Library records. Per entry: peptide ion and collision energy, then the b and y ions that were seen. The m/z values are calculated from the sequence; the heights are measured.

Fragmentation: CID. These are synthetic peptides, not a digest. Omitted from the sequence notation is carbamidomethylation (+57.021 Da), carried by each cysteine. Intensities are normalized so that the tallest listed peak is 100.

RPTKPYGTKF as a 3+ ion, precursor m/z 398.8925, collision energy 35
166.09 <41> y1
178.11 <1> b3²⁺
226.63 <3> y4²⁺
242.16 <2> b4²⁺
254.16 <43> b2
290.68 <21> b5²⁺
294.18 <10> y2
308.16 <6> y5²⁺
355.21 <74> b3
356.69 <49> y6²⁺
372.21 <22> b6²⁺
395.23 <2> y3
400.72 <1> b7²⁺
420.73 <5> y7²⁺
451.25 <10> b8²⁺
452.25 <17> y4
471.26 <17> y8²⁺
483.30 <49> b4
515.30 <100> b9²⁺
519.78 <11> y9²⁺
580.36 <29> b5
615.31 <6> y5
712.37 <7> y6
743.42 <4> b6
901.49 <4> b8

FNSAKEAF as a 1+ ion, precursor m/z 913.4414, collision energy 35
262.12 <2> b2
349.15 <2> b3
366.17 <1> y3
420.19 <10> b4
494.26 <14> y4
548.28 <15> b5
565.30 <6> y5
652.33 <11> y6
677.33 <46> b6
748.36 <100> b7
766.37 <5> y7

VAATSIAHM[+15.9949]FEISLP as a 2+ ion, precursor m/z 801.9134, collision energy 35
229.15 <1> y2
316.19 <3> y3
343.20 <1> b4
376.21 <1> b8²⁺
429.27 <3> y4
430.23 <1> b5
449.73 <1> b9²⁺
495.24 <1> y8²⁺
523.26 <6> b10²⁺
587.78 <10> b11²⁺
614.35 <10> b7
644.32 <45> b12²⁺
681.34 <2> y12²⁺
687.84 <83> b13²⁺
705.38 <5> y6
744.38 <100> b14²⁺
751.41 <8> b8
752.38 <4> y14²⁺
989.48 <3> y8
1045.51 <2> b10
1060.51 <1> y9
1173.60 <1> y10
1174.56 <9> b11
1260.63 <1> y11
1287.64 <22> b12
1374.67 <12> b13
1487.76 <3> b14

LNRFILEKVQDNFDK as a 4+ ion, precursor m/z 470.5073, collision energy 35
147.11 <2> y1
192.62 <1> b3²⁺
205.11 <1> y3²⁺
228.13 <2> b2
262.13 <1> y4²⁺
262.14 <1> y2
266.16 <2> b4²⁺
319.64 <1> y5²⁺
322.70 <10> b5²⁺
331.84 <1> y8³⁺
371.90 <1> b9³⁺
374.85 <1> y9³⁺
379.24 <5> b6²⁺
383.67 <2> y6²⁺
384.24 <3> b3
409.21 <6> y3
412.55 <16> y10³⁺
414.58 <2> b10³⁺
433.21 <3> y7²⁺
443.76 <5> b7²⁺
450.24 <6> y11³⁺
452.93 <10> b11³⁺
490.94 <1> b12³⁺
497.25 <8> y8²⁺
499.26 <1> y12³⁺
507.81 <1> b8²⁺
523.25 <6> y4
531.30 <11> b4
539.96 <2> b13³⁺
551.30 <12> y13³⁺
557.34 <2> b9²⁺
561.77 <34> y9²⁺
578.31 <6> b14³⁺
589.31 <50> y14³⁺
618.32 <100> y10²⁺
621.37 <3> b10²⁺
638.28 <1> y5
644.39 <10> b5
674.86 <8> y11²⁺
678.89 <2> b11²⁺
735.91 <2> b12²⁺
748.39 <1> y12²⁺
757.47 <1> b6
766.34 <1> y6
809.44 <1> b13²⁺
826.44 <1> y13²⁺
865.41 <1> y7
883.47 <1> y14²⁺
886.51 <1> b7
993.50 <1> y8

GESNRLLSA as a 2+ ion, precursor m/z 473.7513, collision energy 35
177.09 <42> y2
187.07 <7> b2
272.63 <2> b5²⁺
274.10 <2> b3
280.18 <1> y5²⁺
290.17 <6> y3
329.17 <1> b6²⁺
337.20 <1> y6²⁺
380.72 <8> y7²⁺
385.71 <14> b7²⁺
388.15 <1> b4
403.26 <4> y4
445.24 <1> y8²⁺
544.25 <8> b5
559.36 <2> y5
657.33 <17> b6
673.40 <3> y6
760.43 <17> y7
770.42 <100> b7
857.45 <3> b8
889.47 <1> y8

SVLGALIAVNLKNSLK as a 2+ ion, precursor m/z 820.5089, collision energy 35
260.20 <1> y2
300.19 <1> b3
347.23 <3> y3
357.21 <1> b4
428.25 <5> b5
458.28 <2> y8²⁺
461.27 <23> y4
493.80 <3> y9²⁺
541.33 <12> b6
550.35 <4> y10²⁺
589.37 <15> y5
590.38 <4> b12²⁺
606.89 <7> y11²⁺
642.41 <8> y12²⁺
647.40 <2> b13²⁺
654.42 <7> b7
670.92 <21> y13²⁺
690.91 <9> b14²⁺
702.45 <10> y6
725.46 <8> b8
727.46 <62> y14²⁺
747.46 <1> b15²⁺
816.49 <1> y7
824.52 <2> b9
915.56 <60> y8
938.57 <5> b10
986.60 <100> y9
1051.65 <15> b11
1099.68 <66> y10
1179.75 <3> b12
1212.77 <23> y11
1283.80 <6> y12
1293.79 <5> b13
1340.83 <10> y13
1380.82 <5> b14
1453.91 <3> y14
1493.91 <7> b15
1552.98 <1> y15

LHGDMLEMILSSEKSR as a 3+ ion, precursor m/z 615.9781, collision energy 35
175.12 <1> y1
195.63 <1> y3²⁺
212.10 <1> b4²⁺
251.15 <14> b2
260.15 <1> y4²⁺
262.15 <1> y2
277.62 <1> b5²⁺
303.66 <1> y5²⁺
308.17 <1> b3
334.17 <1> b6²⁺
347.18 <2> y6²⁺
390.25 <3> y3
403.72 <3> y7²⁺
423.20 <1> b4
460.26 <2> y8²⁺
464.21 <3> b8²⁺
519.29 <3> y4
520.75 <3> b9²⁺
525.78 <2> y9²⁺
554.24 <1> b5
577.29 <1> b10²⁺
590.31 <2> y10²⁺
606.32 <8> y5
646.85 <2> y11²⁺
664.32 <1> b12²⁺
667.32 <1> b6
693.35 <14> y6
712.37 <5> y12²⁺
769.88 <6> y13²⁺
792.89 <1> b14²⁺
796.37 <4> b7
798.39 <100> y14²⁺
806.44 <11> y7
836.41 <2> b15²⁺
866.92 <3> y15²⁺
919.52 <2> y8
927.41 <7> b8
1040.49 <4> b9
1050.56 <1> y9
1153.57 <1> b10
1179.60 <1> y10
1240.61 <1> b11
1292.69 <1> y11
1327.64 <1> b12
1423.73 <1> y12
1456.68 <1> b13